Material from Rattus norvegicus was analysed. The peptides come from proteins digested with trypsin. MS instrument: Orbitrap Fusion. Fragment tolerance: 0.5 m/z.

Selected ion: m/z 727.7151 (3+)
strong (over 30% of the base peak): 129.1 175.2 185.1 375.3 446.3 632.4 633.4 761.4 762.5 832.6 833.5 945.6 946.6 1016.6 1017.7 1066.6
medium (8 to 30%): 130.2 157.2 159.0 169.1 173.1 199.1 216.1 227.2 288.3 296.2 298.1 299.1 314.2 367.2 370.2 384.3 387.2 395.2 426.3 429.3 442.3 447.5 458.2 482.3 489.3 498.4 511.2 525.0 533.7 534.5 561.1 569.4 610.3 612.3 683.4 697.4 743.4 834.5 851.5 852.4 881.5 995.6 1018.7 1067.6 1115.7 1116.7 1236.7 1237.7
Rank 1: SKPAPESPSNAVALAEWASIR (secure)
Chemical formula: C96H153N27O31; Calculated monoisotopic mass: 2180.1226 Da; Share of listed intensity explained: 69%; Stretches of unproven order: S1-K2, P3-A4, P5-E6, P8-S9
Peak assignments: 175.2 is y_1; 288.3 is y_2; 375.3 is y_3; 446.3 is y_4; 632.4 is y_5; 761.4 is y_6; 832.6 is y_7; 945.6 is y_8; 1016.6 is y_9; 1115.7 is y_10; 216.1 is b_2; 384.3 is b_4; 610.3 is b_6; 697.4 is b_7; 881.5 is b_9; 498.4 is b_10^2; 1066.6 is b_11; 533.7 is b_11^2; 1236.7 is b_13; 429.3 is y_4-NH3; 199.1 is b_2-NH3; 296.2 is b_3-NH3; 367.2 is b_4-NH3; 489.3 is b_10-H2O^2; 525.0 is b_11-H2O^2; 157.2 is y_1-H2O or b_3^2; 743.4 is y_6-H2O or y_14^2; 159.0 is immonium W; 447.5 is y_4 M+1; 633.4 is y_5 M+1; 762.5 is y_6 M+1; 833.5 is y_7 M+1; 946.6 is y_8 M+1; 1017.7 is y_9 M+1; 1067.6 is b_11 M+1; 1237.7 is b_13 M+1